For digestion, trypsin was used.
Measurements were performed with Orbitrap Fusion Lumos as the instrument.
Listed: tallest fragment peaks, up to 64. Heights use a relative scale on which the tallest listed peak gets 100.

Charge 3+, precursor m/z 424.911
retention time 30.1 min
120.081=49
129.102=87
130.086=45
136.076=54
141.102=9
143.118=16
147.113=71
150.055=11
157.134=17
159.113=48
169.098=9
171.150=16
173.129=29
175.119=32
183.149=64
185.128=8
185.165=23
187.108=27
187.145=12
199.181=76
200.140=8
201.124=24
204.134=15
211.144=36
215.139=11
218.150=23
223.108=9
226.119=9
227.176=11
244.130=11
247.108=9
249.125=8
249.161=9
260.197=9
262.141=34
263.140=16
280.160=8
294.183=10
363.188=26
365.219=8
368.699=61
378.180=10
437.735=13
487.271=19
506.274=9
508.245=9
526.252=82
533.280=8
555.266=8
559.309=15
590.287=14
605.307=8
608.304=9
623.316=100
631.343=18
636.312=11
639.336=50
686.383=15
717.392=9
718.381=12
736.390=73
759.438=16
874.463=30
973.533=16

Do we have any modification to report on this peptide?
No, none to report.

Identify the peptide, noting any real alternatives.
{"LSVVDKEQNIK": "very strong, 99%"}

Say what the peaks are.
129.102 y1-H2O+; 147.113 y1+; 130.086 y1-NH3+; 874.463 y7+; 173.129 a2+; 201.124 b2+; 487.271 y8++; 631.343 y5+; 973.533 y8+; 759.438 y6+; 437.735 y7++; 260.197 y2+

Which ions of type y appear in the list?
y1, y2, y5, y6, y7 and y8.

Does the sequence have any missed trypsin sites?
1 altogether: after K6.

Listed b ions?
b2.